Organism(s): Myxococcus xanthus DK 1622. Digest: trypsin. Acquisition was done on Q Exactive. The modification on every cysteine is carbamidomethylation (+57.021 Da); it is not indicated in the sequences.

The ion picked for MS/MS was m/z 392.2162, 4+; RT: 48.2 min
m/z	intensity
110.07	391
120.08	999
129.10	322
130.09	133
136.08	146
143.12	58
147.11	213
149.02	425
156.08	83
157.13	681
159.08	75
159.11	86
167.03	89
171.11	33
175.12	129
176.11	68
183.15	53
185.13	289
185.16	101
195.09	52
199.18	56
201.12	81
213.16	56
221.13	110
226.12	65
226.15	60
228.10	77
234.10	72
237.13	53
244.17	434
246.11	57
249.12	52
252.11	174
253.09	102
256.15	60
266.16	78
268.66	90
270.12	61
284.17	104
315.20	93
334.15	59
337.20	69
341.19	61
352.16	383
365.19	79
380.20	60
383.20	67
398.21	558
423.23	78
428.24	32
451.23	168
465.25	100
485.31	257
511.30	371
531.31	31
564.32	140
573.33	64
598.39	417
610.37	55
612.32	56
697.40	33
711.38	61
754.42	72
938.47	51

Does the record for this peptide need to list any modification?
Negative.

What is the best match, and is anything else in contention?
#1 VDHVLFTGSVLGGHK	0.99

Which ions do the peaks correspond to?
Imm-H 110.07
Imm-F 120.08
y(1)-18 129.10
y(1)-17 130.09
internal LG-28 143.12
y(1) 147.11
internal TG 159.08
internal LG 171.11
internal VL-28 185.16
internal GH 195.09
internal VL 213.16
internal FT-28 221.13
b(4)^2 226.12
internal TGS-18 228.10
internal HV 237.13
internal TGS 246.11
internal FT 249.12
internal GGH 252.11
internal DH 253.09
y(5)^2 256.15
y(2)-18 266.16
y(2) 284.17
b(3)-18 334.15
y(3) 341.19
b(3) 352.16
internal LGGH 365.19
y(4)-18 380.20
y(4) 398.21
a(4) 423.23
y(9)^2 428.24
b(4) 451.23
internal DHVL 465.25
y(5) 511.30
b(5) 564.32
y(6) 610.37
y(7) 697.40
b(6) 711.38
y(8) 754.42
b(9)-18 938.47